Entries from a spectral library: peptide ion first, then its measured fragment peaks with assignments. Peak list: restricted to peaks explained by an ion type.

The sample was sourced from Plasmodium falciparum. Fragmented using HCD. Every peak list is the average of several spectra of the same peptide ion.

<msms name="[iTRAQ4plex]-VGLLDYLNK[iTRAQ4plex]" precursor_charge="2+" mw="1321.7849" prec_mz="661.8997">
<mz>291.216 145.108 136.076 405.259 414.285 681.409 386.290 642.398 518.344 796.437 244.178 1079.627 216.182 301.201 909.522 527.370 388.233 805.464 228.135</mz>
<abundance>100 69 55 46 42 37 35 34 22 20 19 18 17 16 15 11 8 8 8</abundance>
<assignment>"y1" "cleaved tag" "immonium Y" "y2" "b3" "y4" "a3" "b5" "y3" "y5" "b1" "y8" "a1" "b2" "y6" "b4" "y2-17" "b6" "int. LN"</assignment>
</msms>
Posterior probability: 99%

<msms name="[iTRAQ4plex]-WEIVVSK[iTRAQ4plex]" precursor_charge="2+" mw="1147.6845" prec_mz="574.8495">
<mz>291.216 145.109 378.249 477.318 460.233 331.190 689.471 818.514 672.387 243.135 159.092 215.140 432.239 545.323 342.203 360.238 213.160 303.195 185.165</mz>
<abundance>100 87 64 40 33 16 14 13 12 7 7 6 5 4 4 4 4 3 3</abundance>
<assignment>"y1" "cleaved tag" "y2" "y3" "b2" "b1" "y5" "y6" "b4" "int. EI" "immonium W" "int. EI-28" "a2" "a3" "int. EIV" "y2-18" "int. IV" "a1" "int. IV-28"</assignment>
</msms>
Posterior probability: 99%

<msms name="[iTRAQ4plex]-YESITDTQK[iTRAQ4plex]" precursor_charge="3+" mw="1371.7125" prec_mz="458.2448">
<mz>291.216 524.250 402.248 506.239 145.109 520.324 437.217 419.275 619.324 308.174 136.076 217.083 401.266 635.352 637.335 617.341 189.088 496.255 720.372 201.628 199.072 609.339 102.055 853.410 101.071 280.179 718.389 736.399 409.222 260.665 502.314 230.114</mz>
<abundance>100 59 48 46 32 22 19 18 18 16 15 12 12 11 10 9 9 8 7 7 7 7 6 6 6 5 4 4 4 3 3 3</abundance>
<assignment>"y1" "b3" "y2-17" "b3-18" "cleaved tag" "y3" "b2" "y2" "b4-18" "b1" "immonium Y" "int. ES" "y2-18" "y4" "b4" "y4-18" "int. ES-28" "a3" "b5-18" "y2-17(2+)" "int. ES-18" "a4" "immonium E" "b6" "immonium Q" "a1" "y5-18" "y5" "a2" "y3(2+)" "y3-18" "int. TQ"</assignment>
</msms>
Posterior probability: 99%

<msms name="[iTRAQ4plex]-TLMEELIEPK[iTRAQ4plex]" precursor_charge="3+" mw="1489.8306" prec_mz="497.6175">
<mz>388.268 291.215 748.368 499.301 619.325 359.241 145.108 490.282 194.637 246.157 861.452 462.287 215.139 720.373 243.134 218.161 241.082 199.181 591.330 370.257 517.311 259.093 331.247 630.397 833.458 250.154 341.231 730.357 227.176 843.442</mz>
<abundance>100 80 53 31 31 24 23 21 16 13 10 9 8 6 5 5 4 4 4 3 3 3 2 2 2 2 2 2 2 1</abundance>
<assignment>"y2" "y1" "b5" "y3-18" "b4" "b2" "cleaved tag" "b3" "y2(2+)" "b1" "b6" "a3" "int. EL-28" "a5" "int. EL" "a1" "int. EE-18" "int. LI-28" "a4" "y2-18" "y3" "int. EE" "a2" "y4" "a6" "y3-18(2+)" "b2-18" "b5-18" "int. LI" "b6-18"</assignment>
</msms>
Posterior probability: 99%

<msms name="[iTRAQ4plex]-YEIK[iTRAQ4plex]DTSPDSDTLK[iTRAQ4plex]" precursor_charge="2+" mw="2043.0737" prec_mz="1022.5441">
<mz>291.216 505.348 937.524 707.407 495.257 919.494 145.108 404.300 1013.542 437.215 822.503 1107.570 550.302 1222.592 804.947 1337.691 669.354 804.438 308.174 1125.603 1540.745 1539.732</mz>
<abundance>100 46 37 30 27 26 26 24 24 21 20 19 17 14 13 13 13 12 9 8 8 7</abundance>
<assignment>"y1" "y3" "b5" "y5" "y8-17(2+)" "y7" "cleaved tag" "y2" "precursor-18(2+)" "b2" "b4" "y9" "b3" "y10" "y12(2+) iso1" "b9" "b9(2+)" "y12(2+)" "b1" "b7" "b11 iso1" "b11"</assignment>
</msms>
Posterior probability: 99%

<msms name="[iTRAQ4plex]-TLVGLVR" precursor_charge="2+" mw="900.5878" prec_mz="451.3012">
<mz>656.446 543.362 444.293 515.331 628.416 145.109 175.119 158.092 218.161 458.310 600.422 359.240 427.269 442.297 246.156 430.315 526.335 274.187 387.272 727.486</mz>
<abundance>100 59 53 42 24 20 19 14 13 12 10 9 9 9 9 8 6 4 3 3</abundance>
<assignment>"y6" "y5" "y4" "b4" "b5" "cleaved tag" "y1" "y1-17" "a1" "b3" "a5" "b2" "y4-17" "precursor-18(2+)" "b1" "a3" "y5-17" "y2" "y3" "b6"</assignment>
</msms>
Posterior probability: 99%